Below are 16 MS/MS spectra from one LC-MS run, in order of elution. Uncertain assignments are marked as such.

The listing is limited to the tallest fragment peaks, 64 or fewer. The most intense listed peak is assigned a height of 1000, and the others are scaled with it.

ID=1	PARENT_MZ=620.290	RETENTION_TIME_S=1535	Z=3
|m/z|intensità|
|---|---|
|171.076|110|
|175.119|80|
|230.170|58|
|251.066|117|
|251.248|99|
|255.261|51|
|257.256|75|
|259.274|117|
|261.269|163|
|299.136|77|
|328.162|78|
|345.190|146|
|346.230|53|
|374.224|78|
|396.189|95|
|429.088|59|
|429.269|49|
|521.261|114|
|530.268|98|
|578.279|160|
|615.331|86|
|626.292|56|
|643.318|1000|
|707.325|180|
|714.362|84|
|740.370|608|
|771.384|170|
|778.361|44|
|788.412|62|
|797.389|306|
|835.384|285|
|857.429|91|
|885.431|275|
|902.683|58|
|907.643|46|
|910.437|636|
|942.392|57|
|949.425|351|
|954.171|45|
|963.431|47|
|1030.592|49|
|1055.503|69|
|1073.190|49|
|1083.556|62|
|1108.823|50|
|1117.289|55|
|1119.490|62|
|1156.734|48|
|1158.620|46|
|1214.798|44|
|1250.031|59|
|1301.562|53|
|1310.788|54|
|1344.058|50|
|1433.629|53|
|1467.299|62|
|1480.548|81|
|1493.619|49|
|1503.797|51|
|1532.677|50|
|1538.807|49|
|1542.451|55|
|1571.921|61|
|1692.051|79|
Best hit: (tmt)-GSM(ox)GEAGNP(ox)GPP(ox)GQP(ox)GR [medium]
Matched peaks:
- 175.119: y1
- 345.190: y3
- 530.268: y5
- 643.318: y6
- 740.370: y7
- 797.389: y8
- 910.437: y9
- 374.224: b2
- 521.261: b3
- 578.279: b4
- 707.325: b5
- 778.361: b6
- 835.384: b7
- 949.425: b8
- 1119.490: b10
- 328.162: y3-NH3
- 626.292: y6-NH3
- 714.362: b6-CH4SO
- 771.384: b7-CH4SO
- 885.431: b8-CH4SO
- 1055.503: b10-CH4SO
- 346.230: a2
- 171.076: int. P(ox)G
- 299.136: int. P(ox)GQ
- 396.189: int. PP(ox)GQ
- 230.170: tag ion

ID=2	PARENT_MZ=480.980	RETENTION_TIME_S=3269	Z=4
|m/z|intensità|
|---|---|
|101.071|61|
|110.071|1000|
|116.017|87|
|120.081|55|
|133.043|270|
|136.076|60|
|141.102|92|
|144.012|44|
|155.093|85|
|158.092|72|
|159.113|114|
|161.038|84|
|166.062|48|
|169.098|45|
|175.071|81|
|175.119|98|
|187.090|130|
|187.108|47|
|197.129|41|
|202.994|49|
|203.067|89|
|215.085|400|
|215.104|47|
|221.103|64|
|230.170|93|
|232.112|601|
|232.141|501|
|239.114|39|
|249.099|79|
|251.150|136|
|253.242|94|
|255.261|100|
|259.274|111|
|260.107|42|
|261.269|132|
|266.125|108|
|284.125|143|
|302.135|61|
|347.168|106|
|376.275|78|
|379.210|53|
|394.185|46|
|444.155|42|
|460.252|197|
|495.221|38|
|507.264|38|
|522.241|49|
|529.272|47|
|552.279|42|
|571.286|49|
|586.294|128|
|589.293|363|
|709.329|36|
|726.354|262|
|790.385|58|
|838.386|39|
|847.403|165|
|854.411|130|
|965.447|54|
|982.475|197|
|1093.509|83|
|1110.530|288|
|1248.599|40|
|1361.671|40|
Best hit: C(cam)VDSVLHQQQHEIDGR [high]
Formula: C78H125N27O28S
Share of listed intensity explained: 69%
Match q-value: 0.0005
Matched peaks:
- 175.119: y1
- 232.141: y2
- 347.168: y3
- 460.252: y4
- 589.293: y5
- 726.354: y6
- 854.411: y7
- 982.475: y8
- 1110.530: y9
- 260.107: b2
- 158.092: y1-NH3
- 571.286: y5-H2O
- 709.329: y6-NH3
- 965.447: y8-NH3
- 1093.509: y9-NH3
- 444.155: b4-H2O
- 133.043: a1
- 232.112: a2
- 159.113: int. SV-CO
- 169.098: int. SV-H2O
- 175.071: int. DS-CO
- 187.108: int. SV
- 203.067: int. DS
- 215.104: int. VD
- 251.150: int. LH
- 266.125: int. HQ
- 284.125: int. VDS-H2O
- 302.135: int. VDS
- 379.210: int. LHQ
- 394.185: int. HQQ
- 495.221: int. HEID
- 507.264: int. LHQQ
- 522.241: int. HQQQ
- 101.071: imm Q
- 110.071: imm H

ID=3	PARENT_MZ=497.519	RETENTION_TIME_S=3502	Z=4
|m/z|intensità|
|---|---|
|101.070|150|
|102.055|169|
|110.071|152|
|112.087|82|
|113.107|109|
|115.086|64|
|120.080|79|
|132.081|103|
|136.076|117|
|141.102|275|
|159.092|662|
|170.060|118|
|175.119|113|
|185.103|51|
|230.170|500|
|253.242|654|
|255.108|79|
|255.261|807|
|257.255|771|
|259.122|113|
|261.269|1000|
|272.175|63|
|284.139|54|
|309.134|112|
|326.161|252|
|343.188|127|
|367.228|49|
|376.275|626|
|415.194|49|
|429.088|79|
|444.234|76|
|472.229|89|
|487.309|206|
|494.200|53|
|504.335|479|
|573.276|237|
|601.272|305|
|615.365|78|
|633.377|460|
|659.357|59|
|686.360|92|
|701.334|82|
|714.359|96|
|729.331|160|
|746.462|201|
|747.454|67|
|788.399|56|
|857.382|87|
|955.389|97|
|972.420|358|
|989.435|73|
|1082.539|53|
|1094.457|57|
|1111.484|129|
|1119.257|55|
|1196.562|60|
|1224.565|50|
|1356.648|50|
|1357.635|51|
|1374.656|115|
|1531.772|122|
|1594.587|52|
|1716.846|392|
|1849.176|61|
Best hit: IWREEQQDRLEQK(tmt) [high]
Formula: C83[13C]4H140N25[15N]O27
Share of listed intensity explained: 35%
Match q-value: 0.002
Matched peaks:
- 376.275: y1
- 504.335: y2
- 633.377: y3
- 746.462: y4
- 714.359: b5
- 487.309: y2-NH3
- 615.365: y3-H2O
- 272.175: a2
- 686.360: a5
- 415.194: int. REE
- 472.229: int. WRE
- 601.272: int. WREE
- 101.070: imm Q
- 102.055: imm E
- 112.087: imm R-NH3
- 159.092: imm W
- 230.170: tag ion

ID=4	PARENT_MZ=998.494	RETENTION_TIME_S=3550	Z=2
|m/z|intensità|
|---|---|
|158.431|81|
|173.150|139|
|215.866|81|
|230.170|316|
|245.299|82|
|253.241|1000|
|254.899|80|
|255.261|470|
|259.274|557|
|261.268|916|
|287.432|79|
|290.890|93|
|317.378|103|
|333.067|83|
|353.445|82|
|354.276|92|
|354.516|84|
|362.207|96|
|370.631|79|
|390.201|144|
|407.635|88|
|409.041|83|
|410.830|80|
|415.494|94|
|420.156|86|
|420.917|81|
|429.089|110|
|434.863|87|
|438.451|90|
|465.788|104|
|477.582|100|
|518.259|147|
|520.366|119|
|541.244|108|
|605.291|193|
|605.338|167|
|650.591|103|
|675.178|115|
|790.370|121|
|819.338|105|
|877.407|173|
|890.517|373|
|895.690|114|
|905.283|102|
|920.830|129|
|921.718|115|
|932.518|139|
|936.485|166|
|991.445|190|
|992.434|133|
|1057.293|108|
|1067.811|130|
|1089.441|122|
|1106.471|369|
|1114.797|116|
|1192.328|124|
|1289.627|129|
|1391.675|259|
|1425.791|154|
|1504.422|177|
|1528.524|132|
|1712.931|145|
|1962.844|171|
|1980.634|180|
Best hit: (tmt)-C(cam)QSGQSNN(deam)GELQSK(tmt) [low]
Matched peaks:
- 890.517: y6
- 390.201: b1
- 518.259: b2
- 605.291: b3
- 790.370: b5
- 877.407: b6
- 991.445: b7
- 1106.471: b8
- 1089.441: b8-NH3
- 362.207: a1
- 230.170: tag ion

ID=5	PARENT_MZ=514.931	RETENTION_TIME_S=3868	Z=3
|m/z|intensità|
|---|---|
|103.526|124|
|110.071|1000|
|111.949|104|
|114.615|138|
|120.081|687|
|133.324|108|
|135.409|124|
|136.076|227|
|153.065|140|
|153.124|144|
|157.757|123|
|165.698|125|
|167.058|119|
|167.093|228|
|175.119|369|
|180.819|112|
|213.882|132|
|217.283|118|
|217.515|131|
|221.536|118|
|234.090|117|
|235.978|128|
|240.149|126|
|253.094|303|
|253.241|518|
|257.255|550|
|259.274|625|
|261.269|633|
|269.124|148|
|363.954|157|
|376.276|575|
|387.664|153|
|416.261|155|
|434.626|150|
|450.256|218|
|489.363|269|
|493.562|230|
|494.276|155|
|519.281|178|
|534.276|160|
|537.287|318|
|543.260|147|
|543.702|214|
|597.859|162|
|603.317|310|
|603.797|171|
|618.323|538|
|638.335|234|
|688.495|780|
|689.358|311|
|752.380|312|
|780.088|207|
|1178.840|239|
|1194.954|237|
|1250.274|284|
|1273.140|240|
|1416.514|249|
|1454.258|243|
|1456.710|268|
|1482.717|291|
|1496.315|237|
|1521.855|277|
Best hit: (tmt)-YGSTNTADSLQR at M+1 [high]
Formula: C61[13C]4H105N18[15N]O24
Share of listed intensity explained: 18%
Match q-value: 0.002
Matched peaks:
- 175.119: y1
- 416.261: y3
- 618.323: y5
- 689.358: y6
- 450.256: b2
- 537.287: b3
- 638.335: b4
- 752.380: b5
- 519.281: b3-H2O
- 136.076: imm Y

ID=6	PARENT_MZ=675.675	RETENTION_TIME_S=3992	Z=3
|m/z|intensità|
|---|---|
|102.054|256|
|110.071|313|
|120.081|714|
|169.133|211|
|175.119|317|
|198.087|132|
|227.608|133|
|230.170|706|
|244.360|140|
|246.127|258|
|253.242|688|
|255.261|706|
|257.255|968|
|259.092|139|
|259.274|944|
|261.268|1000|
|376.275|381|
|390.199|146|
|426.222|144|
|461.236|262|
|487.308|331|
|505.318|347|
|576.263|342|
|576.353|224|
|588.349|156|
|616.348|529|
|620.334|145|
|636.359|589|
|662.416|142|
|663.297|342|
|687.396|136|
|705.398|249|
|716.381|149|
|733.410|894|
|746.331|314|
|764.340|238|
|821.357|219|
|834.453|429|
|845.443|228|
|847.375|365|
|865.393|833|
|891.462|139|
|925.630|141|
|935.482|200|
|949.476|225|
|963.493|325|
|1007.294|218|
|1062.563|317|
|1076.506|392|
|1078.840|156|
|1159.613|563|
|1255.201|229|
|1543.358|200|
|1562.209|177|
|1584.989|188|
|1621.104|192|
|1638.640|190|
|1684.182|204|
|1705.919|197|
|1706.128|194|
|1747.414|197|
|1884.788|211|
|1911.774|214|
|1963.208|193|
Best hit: (tmt)-C(cam)ADSTTPVETPPIHNR at M+1 [high]
Formula: C82[13C]4H139N24[15N]O29S
Share of listed intensity explained: 37%
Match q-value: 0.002
Matched peaks:
- 175.119: y1
- 426.222: y3
- 636.359: y5
- 733.410: y6
- 834.453: y7
- 963.493: y8
- 1062.563: y9
- 1159.613: y10
- 390.199: b1
- 461.236: b2
- 576.263: b3
- 663.297: b4
- 764.340: b5
- 865.393: b6
- 716.381: y6-NH3
- 746.331: b5-H2O
- 847.375: b6-H2O
- 102.054: imm E
- 110.071: imm H
- 230.170: tag ion

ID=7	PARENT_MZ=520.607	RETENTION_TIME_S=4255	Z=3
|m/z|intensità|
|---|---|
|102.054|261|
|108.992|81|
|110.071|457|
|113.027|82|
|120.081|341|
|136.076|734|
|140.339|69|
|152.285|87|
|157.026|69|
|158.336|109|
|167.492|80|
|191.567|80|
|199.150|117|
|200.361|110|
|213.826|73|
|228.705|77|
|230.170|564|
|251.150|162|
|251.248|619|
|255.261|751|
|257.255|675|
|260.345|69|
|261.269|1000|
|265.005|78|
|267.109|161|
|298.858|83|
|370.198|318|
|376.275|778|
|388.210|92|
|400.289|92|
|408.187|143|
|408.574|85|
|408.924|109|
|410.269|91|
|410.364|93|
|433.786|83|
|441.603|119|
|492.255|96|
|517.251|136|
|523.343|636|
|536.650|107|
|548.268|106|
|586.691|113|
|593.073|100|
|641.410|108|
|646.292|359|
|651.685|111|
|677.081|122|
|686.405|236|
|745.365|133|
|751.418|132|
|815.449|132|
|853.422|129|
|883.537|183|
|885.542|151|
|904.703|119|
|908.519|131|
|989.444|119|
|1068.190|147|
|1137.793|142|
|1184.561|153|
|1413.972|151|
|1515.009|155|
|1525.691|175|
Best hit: HLHEEVEYFK(tmt) [high]
Formula: C70[13C]4H107N16[15N]O20
Share of listed intensity explained: 40%
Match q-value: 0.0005
Matched peaks:
- 376.275: y1
- 523.343: y2
- 686.405: y3
- 815.449: y4
- 251.150: b2
- 388.210: b3
- 517.251: b4
- 646.292: b5
- 745.365: b6
- 370.198: b3-H2O
- 102.054: imm E
- 110.071: imm H
- 120.081: imm F
- 136.076: imm Y
- 230.170: tag ion

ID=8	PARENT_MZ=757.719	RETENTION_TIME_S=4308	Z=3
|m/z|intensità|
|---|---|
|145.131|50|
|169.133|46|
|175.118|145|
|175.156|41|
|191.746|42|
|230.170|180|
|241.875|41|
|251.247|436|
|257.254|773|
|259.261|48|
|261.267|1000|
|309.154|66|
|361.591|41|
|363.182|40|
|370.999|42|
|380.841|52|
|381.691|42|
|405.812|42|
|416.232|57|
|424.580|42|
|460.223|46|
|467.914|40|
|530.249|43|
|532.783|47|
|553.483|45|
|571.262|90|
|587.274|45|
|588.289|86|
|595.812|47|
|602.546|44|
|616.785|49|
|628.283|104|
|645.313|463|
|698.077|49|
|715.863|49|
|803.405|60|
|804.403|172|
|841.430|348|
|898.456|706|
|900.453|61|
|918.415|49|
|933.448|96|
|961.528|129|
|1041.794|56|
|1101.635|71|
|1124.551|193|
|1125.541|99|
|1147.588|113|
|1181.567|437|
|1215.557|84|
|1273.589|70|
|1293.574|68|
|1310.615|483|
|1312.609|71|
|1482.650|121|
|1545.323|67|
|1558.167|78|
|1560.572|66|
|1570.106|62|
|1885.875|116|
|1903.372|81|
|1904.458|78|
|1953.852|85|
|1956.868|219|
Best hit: none found

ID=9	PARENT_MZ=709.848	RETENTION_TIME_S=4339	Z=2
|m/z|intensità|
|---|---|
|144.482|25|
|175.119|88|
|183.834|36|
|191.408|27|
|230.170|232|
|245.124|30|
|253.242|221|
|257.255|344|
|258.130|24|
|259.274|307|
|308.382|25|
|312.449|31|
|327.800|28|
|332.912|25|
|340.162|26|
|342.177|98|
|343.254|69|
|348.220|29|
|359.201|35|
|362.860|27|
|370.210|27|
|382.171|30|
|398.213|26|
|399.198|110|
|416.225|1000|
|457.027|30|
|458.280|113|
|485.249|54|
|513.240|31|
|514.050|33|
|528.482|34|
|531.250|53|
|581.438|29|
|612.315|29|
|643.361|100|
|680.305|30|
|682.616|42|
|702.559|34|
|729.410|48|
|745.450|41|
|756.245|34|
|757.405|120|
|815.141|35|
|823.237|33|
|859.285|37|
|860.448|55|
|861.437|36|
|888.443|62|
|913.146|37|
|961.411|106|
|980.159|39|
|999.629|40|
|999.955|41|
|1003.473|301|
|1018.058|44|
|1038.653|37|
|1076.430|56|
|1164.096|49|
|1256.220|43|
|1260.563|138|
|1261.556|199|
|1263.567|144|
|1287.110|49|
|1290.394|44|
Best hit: (tmt)-LDANNMN(deam)GPSR [high]
Formula: C54[13C]4H96N17[15N]O21S
Share of listed intensity explained: 51%
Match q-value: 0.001
Matched peaks:
- 175.119: y1
- 359.201: y3
- 416.225: y4
- 531.250: y5
- 961.411: y9
- 1076.430: y10
- 343.254: b1
- 458.280: b2
- 643.361: b4
- 757.405: b5
- 888.443: b6
- 1003.473: b7
- 245.124: y2-NH3
- 342.177: y3-NH3
- 398.213: y4-H2O
- 399.198: y4-NH3
- 513.240: y5-H2O
- 729.410: a5
- 860.448: a6
- 230.170: tag ion

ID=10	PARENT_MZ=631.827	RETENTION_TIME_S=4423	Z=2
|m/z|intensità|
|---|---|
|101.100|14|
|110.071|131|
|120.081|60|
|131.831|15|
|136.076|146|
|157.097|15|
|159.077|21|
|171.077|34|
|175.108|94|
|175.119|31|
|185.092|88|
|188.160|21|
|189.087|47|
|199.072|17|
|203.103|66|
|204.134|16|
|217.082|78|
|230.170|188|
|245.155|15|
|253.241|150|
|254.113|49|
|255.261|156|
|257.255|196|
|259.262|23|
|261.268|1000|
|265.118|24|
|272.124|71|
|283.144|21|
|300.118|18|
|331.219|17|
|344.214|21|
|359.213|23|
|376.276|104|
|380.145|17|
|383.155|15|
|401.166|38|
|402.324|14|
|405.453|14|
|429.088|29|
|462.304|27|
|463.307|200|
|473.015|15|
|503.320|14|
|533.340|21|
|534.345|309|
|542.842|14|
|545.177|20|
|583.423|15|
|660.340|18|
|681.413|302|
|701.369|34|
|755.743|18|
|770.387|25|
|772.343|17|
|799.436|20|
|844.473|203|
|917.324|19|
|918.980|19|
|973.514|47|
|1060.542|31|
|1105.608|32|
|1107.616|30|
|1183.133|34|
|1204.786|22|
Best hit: (tmt)-EGERRDDR at M+1 [very low]
Matched peaks:
- 175.119: y1
- 359.213: b1
- 701.369: b4
- 331.219: a1
- 230.170: tag ion

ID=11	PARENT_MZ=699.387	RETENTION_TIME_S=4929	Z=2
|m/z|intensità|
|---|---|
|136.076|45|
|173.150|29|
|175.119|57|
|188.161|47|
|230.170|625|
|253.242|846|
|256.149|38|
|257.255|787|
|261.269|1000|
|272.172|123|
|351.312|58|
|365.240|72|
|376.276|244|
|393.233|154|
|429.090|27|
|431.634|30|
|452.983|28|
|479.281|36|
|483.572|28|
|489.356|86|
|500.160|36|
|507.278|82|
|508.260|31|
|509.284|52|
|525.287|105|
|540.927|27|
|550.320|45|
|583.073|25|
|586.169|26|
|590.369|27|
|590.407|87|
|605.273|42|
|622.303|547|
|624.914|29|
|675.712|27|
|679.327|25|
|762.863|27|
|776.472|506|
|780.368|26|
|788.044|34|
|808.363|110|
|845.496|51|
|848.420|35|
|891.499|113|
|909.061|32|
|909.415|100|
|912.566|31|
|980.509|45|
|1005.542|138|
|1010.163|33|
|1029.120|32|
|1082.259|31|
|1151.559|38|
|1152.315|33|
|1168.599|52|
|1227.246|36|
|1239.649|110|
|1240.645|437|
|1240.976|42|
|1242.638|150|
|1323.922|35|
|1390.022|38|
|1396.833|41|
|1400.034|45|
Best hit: (tmt)-YNN(deam)GETIK(tmt) [high]
Formula: C56[13C]8H102N12[15N]2O20
Share of listed intensity explained: 38%
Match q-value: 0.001
Matched peaks:
- 376.276: y1
- 489.356: y2
- 590.407: y3
- 776.472: y5
- 891.499: y6
- 1005.542: y7
- 393.233: b1
- 507.278: b2
- 622.303: b3
- 679.327: b4
- 808.363: b5
- 909.415: b6
- 605.273: b3-NH3
- 365.240: a1
- 479.281: a2
- 780.368: a5
- 136.076: imm Y
- 230.170: tag ion

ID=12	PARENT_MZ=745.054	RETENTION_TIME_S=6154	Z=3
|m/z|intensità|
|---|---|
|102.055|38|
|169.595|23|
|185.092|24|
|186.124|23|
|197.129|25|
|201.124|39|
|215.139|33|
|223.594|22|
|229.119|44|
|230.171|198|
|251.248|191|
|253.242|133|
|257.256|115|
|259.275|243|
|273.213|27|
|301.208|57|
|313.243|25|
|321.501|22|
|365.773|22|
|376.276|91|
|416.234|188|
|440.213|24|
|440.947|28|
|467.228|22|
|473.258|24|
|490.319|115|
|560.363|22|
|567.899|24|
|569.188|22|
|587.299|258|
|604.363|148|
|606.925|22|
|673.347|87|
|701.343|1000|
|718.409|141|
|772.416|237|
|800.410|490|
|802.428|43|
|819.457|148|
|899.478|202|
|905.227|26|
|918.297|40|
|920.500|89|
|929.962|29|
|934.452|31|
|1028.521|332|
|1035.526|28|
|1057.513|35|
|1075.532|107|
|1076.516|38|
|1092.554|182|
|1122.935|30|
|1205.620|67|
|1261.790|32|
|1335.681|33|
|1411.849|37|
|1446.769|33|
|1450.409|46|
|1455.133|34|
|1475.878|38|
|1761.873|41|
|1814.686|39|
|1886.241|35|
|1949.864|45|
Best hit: (tmt)-AN(deam)GNNVVEIGDTTNNNK(tmt) [high]
Formula: C86[13C]8H155N25[15N]2O35
Share of listed intensity explained: 71%
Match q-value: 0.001
Matched peaks:
- 376.276: y1
- 490.319: y2
- 604.363: y3
- 718.409: y4
- 819.457: y5
- 920.500: y6
- 1035.526: y7
- 1092.554: y8
- 301.208: b1
- 416.234: b2
- 473.258: b3
- 587.299: b4
- 701.343: b5
- 800.410: b6
- 899.478: b7
- 1028.521: b8
- 802.428: y5-NH3
- 1075.532: y8-NH3
- 273.213: a1
- 673.347: a5
- 772.416: a6
- 201.124: int. VE-CO
- 229.119: int. VE
- 102.055: imm E
- 230.171: tag ion

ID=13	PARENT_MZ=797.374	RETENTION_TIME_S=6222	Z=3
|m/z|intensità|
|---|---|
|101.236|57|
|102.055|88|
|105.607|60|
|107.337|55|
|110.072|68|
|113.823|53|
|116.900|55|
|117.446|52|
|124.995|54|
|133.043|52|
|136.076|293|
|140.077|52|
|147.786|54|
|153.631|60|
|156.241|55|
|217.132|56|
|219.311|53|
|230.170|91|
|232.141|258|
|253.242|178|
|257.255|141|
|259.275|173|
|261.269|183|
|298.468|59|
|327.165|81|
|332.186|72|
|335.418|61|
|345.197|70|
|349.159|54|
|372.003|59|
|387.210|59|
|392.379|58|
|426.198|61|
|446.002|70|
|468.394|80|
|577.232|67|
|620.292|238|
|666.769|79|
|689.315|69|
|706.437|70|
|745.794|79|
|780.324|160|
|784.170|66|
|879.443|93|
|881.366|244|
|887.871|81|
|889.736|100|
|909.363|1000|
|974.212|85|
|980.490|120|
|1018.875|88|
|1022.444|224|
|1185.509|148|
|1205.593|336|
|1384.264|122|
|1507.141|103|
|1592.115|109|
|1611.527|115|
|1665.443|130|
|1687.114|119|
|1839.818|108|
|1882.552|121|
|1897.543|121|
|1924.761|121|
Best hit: (tmt)-DMGSC(cam)EIYPQTIAHNPN(deam)GR [fairly high]; (tmt)-DMGSC(cam)EIYPQTIAHN(deam)PNGR [very low]
The doubt is over which residue is modified.
Formula: C97[13C]4H157N28[15N]O34S2
Share of listed intensity explained: 48%
Matched peaks for the leading candidate:
- 232.141: y2
- 879.443: y8
- 980.490: y9
- 1205.593: y11
- 345.197: b1
- 620.292: b4
- 780.324: b5
- 909.363: b6
- 1022.444: b7
- 1185.509: b8
- 881.366: a6
- 327.165: int. PQT
- 349.159: int. HNP
- 102.055: imm E
- 110.072: imm H
- 133.043: imm C(cam)
- 136.076: imm Y
- 230.170: tag ion

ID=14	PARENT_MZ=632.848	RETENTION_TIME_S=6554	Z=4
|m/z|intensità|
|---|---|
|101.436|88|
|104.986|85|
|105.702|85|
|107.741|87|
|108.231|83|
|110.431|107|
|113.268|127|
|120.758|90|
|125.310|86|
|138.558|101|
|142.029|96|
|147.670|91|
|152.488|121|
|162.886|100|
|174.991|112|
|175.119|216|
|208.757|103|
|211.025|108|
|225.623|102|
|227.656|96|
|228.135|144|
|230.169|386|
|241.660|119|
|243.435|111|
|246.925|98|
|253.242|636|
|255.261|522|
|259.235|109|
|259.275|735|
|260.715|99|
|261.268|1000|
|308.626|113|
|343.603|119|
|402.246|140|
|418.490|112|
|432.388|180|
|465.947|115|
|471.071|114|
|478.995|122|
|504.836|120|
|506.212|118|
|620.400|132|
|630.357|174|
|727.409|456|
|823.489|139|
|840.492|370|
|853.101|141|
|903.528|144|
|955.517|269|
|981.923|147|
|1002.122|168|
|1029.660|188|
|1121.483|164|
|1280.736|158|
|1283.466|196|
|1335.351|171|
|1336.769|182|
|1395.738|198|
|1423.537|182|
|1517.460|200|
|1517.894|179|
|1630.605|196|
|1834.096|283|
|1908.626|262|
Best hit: (tmt)-EVRDN(deam)GDTK(tmt)VDLPIDQVR [medium]
Matched peaks:
- 175.119: y1
- 402.246: y3
- 630.357: y5
- 727.409: y6
- 840.492: y7
- 955.517: y8
- 230.169: tag ion

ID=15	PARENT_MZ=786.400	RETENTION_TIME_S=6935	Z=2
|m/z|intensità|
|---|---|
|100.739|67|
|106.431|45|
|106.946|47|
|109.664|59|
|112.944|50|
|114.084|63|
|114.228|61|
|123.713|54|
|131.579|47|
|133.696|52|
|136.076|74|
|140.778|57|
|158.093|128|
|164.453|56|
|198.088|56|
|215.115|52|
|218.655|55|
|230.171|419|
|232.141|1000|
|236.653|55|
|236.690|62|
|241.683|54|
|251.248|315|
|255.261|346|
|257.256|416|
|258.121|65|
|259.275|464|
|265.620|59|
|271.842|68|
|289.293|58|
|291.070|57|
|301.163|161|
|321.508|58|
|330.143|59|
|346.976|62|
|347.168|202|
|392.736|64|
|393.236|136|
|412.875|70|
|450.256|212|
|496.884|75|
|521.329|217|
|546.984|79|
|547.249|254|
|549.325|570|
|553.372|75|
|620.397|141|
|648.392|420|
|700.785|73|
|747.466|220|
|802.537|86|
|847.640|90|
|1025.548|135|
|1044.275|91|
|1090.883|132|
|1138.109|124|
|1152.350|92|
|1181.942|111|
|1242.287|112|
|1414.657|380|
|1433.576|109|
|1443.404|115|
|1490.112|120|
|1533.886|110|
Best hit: (tmt)-YGVVVYDAEN(deam)GR [fairly high]
Formula: C67[13C]4H107N16[15N]O23
Share of listed intensity explained: 45%
Matched peaks:
- 232.141: y2
- 347.168: y3
- 547.249: y5
- 393.236: b1
- 450.256: b2
- 549.325: b3
- 648.392: b4
- 747.466: b5
- 1025.548: b7
- 158.093: y1-NH3
- 215.115: y2-NH3
- 330.143: y3-NH3
- 521.329: a3
- 620.397: a4
- 136.076: imm Y
- 230.171: tag ion

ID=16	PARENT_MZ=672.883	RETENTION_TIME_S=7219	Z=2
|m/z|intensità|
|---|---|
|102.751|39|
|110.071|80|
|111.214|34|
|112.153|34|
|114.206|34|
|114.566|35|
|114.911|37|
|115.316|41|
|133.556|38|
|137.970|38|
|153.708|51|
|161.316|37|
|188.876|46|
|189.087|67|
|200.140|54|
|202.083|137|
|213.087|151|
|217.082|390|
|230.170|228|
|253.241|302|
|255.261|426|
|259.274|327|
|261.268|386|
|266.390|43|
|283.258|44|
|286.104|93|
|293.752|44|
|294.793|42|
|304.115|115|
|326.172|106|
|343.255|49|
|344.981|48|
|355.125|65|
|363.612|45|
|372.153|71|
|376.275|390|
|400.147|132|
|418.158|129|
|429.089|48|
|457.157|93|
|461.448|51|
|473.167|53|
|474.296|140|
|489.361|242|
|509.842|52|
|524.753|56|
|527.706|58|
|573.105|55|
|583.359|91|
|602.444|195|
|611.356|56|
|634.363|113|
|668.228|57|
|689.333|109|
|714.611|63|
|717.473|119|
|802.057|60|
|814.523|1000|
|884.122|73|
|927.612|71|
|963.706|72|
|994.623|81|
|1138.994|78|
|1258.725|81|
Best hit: TDSNIPDLIK(tmt) [high]
Formula: C56[13C]4H102N13[15N]O20
Share of listed intensity explained: 43%
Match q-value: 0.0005
Matched peaks:
- 376.275: y1
- 489.361: y2
- 602.444: y3
- 717.473: y4
- 814.523: y5
- 927.612: y6
- 217.082: b2
- 304.115: b3
- 418.158: b4
- 286.104: b3-H2O
- 400.147: b4-H2O
- 189.087: a2
- 326.172: int. IPD
- 230.170: tag ion

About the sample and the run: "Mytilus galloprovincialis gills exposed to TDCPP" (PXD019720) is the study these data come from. Sample from Mytilus galloprovincialis. Gill proteins extracted in urea/thiourea/CHAPS, pooled (4 gills), acetone-precipitated, reduced, alkylated, trypsin-digested, TMT6plex-labelled, high-pH reversed-phase fractionated (8 fractions); nanoLC-MS/MS on an LTQ Orbitrap Elite. Conditions of this sample: run type: fraction series; material: gills; mixed conditions: control, solvent control (acetone) and TDCPP 10 µg/L at 7 and 28 days; extract: high pH reversed-phase peptide fraction; fraction: fraction 2. The peptides come from proteins digested with trypsin. MS/MS acquired on LTQ Orbitrap Elite.